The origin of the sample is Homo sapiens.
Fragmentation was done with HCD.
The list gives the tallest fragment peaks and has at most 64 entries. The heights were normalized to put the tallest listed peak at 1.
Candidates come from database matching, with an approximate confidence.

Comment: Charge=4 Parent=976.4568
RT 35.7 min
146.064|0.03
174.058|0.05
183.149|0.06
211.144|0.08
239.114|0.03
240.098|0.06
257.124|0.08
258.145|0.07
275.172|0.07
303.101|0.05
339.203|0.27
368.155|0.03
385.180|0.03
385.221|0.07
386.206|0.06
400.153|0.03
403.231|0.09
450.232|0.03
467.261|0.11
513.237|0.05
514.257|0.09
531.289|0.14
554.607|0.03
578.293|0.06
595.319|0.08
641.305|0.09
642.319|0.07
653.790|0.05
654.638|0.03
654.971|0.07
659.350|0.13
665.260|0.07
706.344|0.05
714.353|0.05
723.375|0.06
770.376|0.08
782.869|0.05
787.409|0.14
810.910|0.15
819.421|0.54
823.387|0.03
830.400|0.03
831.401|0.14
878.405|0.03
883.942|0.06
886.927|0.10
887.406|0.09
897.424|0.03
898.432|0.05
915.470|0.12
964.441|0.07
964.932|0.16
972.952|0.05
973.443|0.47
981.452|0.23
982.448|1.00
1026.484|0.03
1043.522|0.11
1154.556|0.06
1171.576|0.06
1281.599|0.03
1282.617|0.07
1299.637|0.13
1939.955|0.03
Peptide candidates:
#1 (ac)-QQQQQQQQQQQQQQQQQQQQQQQQQQQQQQ 0.60
#2 other 0.40
Explained peaks: y(2)-H2O 257.124; y(3)-H2O 385.180